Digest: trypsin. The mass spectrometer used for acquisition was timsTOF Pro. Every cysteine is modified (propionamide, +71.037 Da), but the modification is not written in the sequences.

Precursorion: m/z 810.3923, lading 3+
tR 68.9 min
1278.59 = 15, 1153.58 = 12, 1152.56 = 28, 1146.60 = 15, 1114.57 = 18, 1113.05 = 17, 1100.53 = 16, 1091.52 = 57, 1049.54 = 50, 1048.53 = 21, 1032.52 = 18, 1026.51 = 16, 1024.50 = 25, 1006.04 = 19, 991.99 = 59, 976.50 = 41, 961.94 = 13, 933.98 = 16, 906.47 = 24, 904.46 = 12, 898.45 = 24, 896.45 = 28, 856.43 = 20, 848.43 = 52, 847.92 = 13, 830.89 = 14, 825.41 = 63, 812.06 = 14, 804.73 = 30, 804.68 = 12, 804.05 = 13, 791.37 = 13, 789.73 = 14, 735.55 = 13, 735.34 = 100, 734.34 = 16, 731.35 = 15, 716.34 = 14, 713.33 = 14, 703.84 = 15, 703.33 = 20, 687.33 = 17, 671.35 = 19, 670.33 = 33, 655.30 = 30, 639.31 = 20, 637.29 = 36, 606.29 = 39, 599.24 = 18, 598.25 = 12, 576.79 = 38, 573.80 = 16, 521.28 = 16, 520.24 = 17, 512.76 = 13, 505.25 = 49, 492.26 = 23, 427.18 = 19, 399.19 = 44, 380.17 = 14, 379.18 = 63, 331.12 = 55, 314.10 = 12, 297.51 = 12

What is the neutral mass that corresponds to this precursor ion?
2428.155 Da, from (m/z − 1.00728) × 3.

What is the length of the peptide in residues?
21 residues long.

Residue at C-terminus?
R, that is, arginine.

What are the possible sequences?
TEHSTVGLAQQWDQLDQLGM[+15.9949]R
Confidence in the match: 99%
Not ruled out: none in contention

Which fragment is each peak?
379.18: y3
492.26: y4
735.34: y6
848.43: y7
976.50: y8
1091.52: y9
639.31: y10^2
703.33: y11^2
655.30: b6
825.41: b8
896.45: b9
1024.50: b10
512.76: b10^2
1152.56: b11
576.79: b11^2
791.37: b14^2
847.92: b15^2
671.35: y6-64
637.29: b6-18